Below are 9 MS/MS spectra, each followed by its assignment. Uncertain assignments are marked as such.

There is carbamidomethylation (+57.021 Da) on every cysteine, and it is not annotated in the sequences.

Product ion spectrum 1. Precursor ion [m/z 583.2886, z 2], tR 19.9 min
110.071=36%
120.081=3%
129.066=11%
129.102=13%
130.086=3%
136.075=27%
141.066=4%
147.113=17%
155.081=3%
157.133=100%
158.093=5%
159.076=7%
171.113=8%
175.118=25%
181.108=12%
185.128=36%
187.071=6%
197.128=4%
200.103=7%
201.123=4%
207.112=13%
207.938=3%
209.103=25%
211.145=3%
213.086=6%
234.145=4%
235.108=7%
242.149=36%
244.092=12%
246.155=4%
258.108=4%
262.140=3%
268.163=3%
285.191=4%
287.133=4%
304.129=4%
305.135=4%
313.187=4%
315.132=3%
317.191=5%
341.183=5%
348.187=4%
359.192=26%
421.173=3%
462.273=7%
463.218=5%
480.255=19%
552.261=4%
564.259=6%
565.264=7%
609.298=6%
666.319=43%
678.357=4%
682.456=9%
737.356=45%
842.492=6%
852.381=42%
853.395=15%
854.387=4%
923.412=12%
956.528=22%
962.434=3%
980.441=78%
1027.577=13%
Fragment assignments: 129.066 -> internal-GA, 136.075 -> immonium Y, 157.133 -> a2, 158.093 -> y1-NH3, 159.076 -> internal-AD-CO, 171.113 -> internal-LG, 175.118 -> y1, 185.128 -> b2, 187.071 -> internal-AD, 207.112 -> internal-YA-CO, 235.108 -> internal-YA, 242.149 -> b3, 244.092 -> internal-GAD, 246.155 -> y2, 258.108 -> internal-ADA, 285.191 -> a4, 313.187 -> b4, 315.132 -> internal-GADA, 317.191 -> y3, 421.173 -> internal-AGEY, 480.255 -> y4, 609.298 -> y5, 666.319 -> y6, 737.356 -> y7, 852.381 -> y8, 923.412 -> y9, 962.434 -> y10-H2O, 980.441 -> y10
Proposed peptide: ALGADAGEYAAR selected as M+1 (prob. 0.99)
PTMs: none | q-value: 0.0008

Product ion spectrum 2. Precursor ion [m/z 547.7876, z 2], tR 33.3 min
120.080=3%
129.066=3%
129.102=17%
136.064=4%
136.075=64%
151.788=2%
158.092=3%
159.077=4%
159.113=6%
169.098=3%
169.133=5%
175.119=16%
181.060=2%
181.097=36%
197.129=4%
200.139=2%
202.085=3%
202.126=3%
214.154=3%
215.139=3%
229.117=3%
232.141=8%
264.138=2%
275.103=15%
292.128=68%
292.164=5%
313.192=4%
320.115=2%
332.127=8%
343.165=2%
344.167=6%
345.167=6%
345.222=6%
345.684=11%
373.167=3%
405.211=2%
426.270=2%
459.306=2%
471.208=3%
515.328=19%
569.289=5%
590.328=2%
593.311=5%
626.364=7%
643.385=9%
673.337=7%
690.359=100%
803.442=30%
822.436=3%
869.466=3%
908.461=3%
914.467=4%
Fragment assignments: 136.075 -> immonium Y, 158.092 -> y1-NH3, 169.098 -> internal-PA, 175.119 -> y1, 275.103 -> b2-NH3, 292.128 -> b2, 332.127 -> internal-PAM[+31.9898], 345.684 -> y6²⁺, 405.211 -> b3, 593.311 -> y5, 673.337 -> y6-NH3, 690.359 -> y6, 803.442 -> y7, 914.467 -> y8-NH3
Proposed peptide: YQIPAM[+31.9898]LAR (prob. 0.85)
PTMs: dioxidation on M6 | Precursor mass error: +1.5 ppm | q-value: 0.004

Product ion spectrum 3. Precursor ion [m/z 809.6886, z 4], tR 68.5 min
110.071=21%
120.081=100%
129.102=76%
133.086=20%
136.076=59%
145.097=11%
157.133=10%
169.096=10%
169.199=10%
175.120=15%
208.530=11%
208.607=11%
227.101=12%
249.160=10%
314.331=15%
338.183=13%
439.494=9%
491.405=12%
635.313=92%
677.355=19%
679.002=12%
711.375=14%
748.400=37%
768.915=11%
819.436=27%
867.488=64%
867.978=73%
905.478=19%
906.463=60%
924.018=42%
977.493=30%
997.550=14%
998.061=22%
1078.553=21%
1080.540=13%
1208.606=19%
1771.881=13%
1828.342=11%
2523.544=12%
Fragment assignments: 110.071 -> immonium H, 120.081 -> immonium F, 136.076 -> immonium Y, 157.133 -> a2, 169.096 -> internal-AP, 175.120 -> y1, 338.183 -> y2, 635.313 -> y5, 677.355 -> b13²⁺, 748.400 -> y6, 819.436 -> y7, 867.488 -> b17²⁺, 906.463 -> y8, 924.018 -> b18²⁺, 977.493 -> y9, 997.550 -> b19²⁺, 998.061 -> b19²⁺ isotope, 1078.553 -> y10
Proposed peptide: AIKPDYALSSHVAPLGLLFYTASALPAEYR selected as M+1 (prob. 0.90)
PTMs: none | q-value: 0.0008

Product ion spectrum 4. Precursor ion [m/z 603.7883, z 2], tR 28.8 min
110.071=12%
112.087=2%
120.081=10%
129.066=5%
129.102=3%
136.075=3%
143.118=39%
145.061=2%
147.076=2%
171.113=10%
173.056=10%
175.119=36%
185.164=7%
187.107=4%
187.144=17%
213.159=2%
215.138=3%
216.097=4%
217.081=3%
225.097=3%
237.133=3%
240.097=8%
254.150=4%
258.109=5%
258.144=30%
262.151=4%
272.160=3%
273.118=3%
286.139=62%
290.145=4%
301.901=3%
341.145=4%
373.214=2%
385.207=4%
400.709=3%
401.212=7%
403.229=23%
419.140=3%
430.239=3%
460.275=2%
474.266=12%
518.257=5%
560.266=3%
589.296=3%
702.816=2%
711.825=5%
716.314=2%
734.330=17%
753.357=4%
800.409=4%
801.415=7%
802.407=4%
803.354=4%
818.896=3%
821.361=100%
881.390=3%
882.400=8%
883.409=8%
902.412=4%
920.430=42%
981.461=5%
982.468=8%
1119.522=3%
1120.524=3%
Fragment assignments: 112.087 -> immonium R-NH3, 143.118 -> internal-GL-CO, 145.061 -> a2, 171.113 -> internal-GL, 173.056 -> b2, 175.119 -> y1, 185.164 -> internal-LV-CO, 187.107 -> internal-VS, 213.159 -> internal-LV, 217.081 -> internal-SE, 258.144 -> a3, 273.118 -> y2-NH3, 286.139 -> b3, 290.145 -> y2, 385.207 -> b4, 403.229 -> y3, 419.140 -> internal-SESD, 518.257 -> y4, 716.314 -> y6-H2O, 734.330 -> y6, 821.361 -> y7, 902.412 -> y8-H2O, 920.430 -> y8
Proposed peptide: DGLVSESDIDR selected as M+1 (prob. 0.99)
PTMs: none | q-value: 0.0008

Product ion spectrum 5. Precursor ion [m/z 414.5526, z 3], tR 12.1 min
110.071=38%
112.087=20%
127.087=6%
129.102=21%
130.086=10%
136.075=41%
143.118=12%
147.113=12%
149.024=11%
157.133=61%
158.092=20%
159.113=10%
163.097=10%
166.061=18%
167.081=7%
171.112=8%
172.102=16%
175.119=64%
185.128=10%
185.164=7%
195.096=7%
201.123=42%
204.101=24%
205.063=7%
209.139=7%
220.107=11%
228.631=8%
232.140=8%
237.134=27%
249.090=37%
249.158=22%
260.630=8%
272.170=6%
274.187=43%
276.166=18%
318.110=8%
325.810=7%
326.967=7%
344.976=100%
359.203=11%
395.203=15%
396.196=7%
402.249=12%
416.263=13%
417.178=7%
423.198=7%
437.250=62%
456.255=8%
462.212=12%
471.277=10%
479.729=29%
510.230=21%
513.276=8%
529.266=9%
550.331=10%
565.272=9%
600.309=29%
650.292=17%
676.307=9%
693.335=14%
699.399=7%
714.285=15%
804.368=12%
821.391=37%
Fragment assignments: 110.071 -> immonium H, 112.087 -> immonium R-NH3, 157.133 -> a2, 158.092 -> y1-NH3, 175.119 -> y1, 185.128 -> b2, 402.249 -> y4, 479.729 -> y8²⁺, 529.266 -> y9²⁺, 565.272 -> y5, 676.307 -> y6-NH3, 693.335 -> y6, 804.368 -> y7-NH3, 821.391 -> y7
Proposed peptide: AIVHQQM[+31.9898]GGLR (prob. 0.90)
PTMs: dioxidation on M7 | Precursor mass error: +1.1 ppm | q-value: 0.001

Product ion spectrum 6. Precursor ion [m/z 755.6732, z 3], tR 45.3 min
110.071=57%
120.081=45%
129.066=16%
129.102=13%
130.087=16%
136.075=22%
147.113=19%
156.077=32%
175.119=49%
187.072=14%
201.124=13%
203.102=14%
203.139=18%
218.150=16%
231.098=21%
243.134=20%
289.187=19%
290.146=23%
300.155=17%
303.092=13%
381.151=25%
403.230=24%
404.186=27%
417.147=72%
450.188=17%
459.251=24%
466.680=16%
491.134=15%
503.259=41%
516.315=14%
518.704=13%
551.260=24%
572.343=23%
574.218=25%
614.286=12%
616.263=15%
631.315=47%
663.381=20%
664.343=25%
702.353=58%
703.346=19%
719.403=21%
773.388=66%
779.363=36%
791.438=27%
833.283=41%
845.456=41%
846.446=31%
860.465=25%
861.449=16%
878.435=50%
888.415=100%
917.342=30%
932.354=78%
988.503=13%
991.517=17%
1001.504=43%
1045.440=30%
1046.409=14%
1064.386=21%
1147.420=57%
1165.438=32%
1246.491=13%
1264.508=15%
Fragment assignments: 110.071 -> immonium H, 120.081 -> immonium F, 175.119 -> y1, 187.072 -> internal-DA, 201.124 -> internal-TV, 203.102 -> a2, 231.098 -> b2, 290.146 -> y2, 300.155 -> internal-LDA, 404.186 -> y3, 503.259 -> y4, 574.218 -> b10-H2O²⁺, 614.286 -> y5-NH3, 631.315 -> y5, 702.353 -> y6, 773.388 -> y7, 888.415 -> y8, 1001.504 -> y9, 1064.386 -> b9, 1147.420 -> b10-H2O, 1165.438 -> b10, 1246.491 -> b11-H2O, 1264.508 -> b11
Proposed peptide: TEFDHDN[+0.9840]GFTVLDAAQVNDR (prob. 0.90)
PTMs: deamidation on N7 | Precursor mass error: -0.2 ppm | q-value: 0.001

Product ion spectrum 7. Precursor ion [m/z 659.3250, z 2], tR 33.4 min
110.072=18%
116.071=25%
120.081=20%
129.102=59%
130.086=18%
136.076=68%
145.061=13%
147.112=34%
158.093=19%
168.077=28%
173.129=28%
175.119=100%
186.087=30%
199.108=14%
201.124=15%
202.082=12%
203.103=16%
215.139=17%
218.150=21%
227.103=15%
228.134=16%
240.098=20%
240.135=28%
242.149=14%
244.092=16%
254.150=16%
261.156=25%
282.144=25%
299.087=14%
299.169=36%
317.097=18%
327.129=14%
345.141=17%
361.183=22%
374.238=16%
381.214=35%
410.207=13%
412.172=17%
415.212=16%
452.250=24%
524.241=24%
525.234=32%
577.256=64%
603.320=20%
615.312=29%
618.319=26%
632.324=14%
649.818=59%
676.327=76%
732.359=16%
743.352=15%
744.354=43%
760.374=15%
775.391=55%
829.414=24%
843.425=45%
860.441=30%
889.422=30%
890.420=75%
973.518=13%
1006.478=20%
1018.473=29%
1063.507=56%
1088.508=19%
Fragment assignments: 158.093 -> a2, 168.077 -> b2-H2O, 175.119 -> y1, 186.087 -> b2, 282.144 -> b3-NH3, 299.169 -> b3, 361.183 -> y3, 410.207 -> b4-NH3, 524.241 -> b5-H2O, 525.234 -> b5-NH3, 577.256 -> y5, 649.818 -> precursor-H2O²⁺, 676.327 -> y6, 775.391 -> y7, 890.420 -> y8, 1018.473 -> y9
Proposed peptide: QGLQDVVSEADR selected as M+1 (prob. 0.99)
PTMs: none | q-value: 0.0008

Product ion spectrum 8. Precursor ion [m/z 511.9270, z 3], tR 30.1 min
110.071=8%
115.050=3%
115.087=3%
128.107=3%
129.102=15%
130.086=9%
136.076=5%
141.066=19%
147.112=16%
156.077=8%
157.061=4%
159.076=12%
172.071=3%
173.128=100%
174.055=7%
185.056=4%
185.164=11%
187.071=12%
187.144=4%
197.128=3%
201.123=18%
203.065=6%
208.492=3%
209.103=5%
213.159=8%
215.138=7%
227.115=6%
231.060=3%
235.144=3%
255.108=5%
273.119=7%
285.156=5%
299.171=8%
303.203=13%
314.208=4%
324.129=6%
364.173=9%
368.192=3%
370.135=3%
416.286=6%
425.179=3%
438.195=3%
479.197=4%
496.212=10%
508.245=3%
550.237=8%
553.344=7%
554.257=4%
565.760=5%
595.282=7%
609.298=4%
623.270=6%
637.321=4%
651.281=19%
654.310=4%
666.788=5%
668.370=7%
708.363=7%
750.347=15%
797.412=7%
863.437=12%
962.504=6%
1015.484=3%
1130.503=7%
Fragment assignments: 110.071 -> immonium H, 156.077 -> y1, 159.076 -> a2, 187.071 -> b2, 209.103 -> y2-H2O, 227.115 -> y2, 255.108 -> internal-GNT-H2O, 273.119 -> internal-GNT, 314.208 -> internal-TLV, 324.129 -> internal-ADH, 364.173 -> y3, 425.179 -> internal-TADH, 479.197 -> y4, 550.237 -> y5, 554.257 -> b6-H2O, 651.281 -> y6, 654.310 -> b7-NH3, 750.347 -> y7, 863.437 -> y8, 962.504 -> y9
Proposed peptide: ADGNTLVIVTADHAH (prob. 0.99)
PTMs: none | Precursor mass error: +0.6 ppm | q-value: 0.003

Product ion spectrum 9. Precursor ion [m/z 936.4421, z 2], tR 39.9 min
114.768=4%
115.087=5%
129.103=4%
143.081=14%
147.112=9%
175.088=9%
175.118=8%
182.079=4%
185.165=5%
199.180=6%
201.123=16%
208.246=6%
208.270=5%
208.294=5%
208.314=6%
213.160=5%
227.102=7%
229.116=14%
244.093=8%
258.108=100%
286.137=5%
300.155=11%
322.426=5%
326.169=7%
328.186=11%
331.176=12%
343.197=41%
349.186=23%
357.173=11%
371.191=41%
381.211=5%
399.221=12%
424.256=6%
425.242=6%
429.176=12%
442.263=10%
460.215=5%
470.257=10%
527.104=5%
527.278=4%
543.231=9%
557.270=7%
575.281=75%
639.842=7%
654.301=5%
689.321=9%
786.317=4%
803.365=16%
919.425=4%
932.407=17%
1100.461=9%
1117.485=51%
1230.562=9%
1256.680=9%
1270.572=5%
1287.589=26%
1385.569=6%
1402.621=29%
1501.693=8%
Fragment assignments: 115.087 -> a2, 129.103 -> y1-H2O, 143.081 -> b2, 147.112 -> y1, 185.165 -> internal-LV-CO, 201.123 -> internal-DL-CO, 213.160 -> internal-LV, 227.102 -> internal-PE, 229.116 -> internal-DL, 244.093 -> internal-EN, 258.108 -> b3, 286.137 -> internal-DGL, 300.155 -> internal-ADL, 328.186 -> internal-DLV, 331.176 -> y2-H2O, 343.197 -> a4, 349.186 -> y2, 371.191 -> b4, 399.221 -> internal-ADLV, 429.176 -> internal-PEW[+15.9949], 442.263 -> a5, 460.215 -> y3-H2O, 470.257 -> b5, 557.270 -> y4-H2O, 575.281 -> y4, 689.321 -> y5, 803.365 -> y6, 932.407 -> y7, 1100.461 -> y9-NH3, 1117.485 -> y9, 1230.562 -> y10, 1270.572 -> y11-NH3, 1287.589 -> y11, 1402.621 -> y12, 1501.693 -> y13
Proposed peptide: AADLVDGLGQENNPEW[+15.9949]K (prob. 0.75)

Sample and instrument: Protease used: trypsin. Note that the data were acquired on Q Exactive with HCD fragmentation.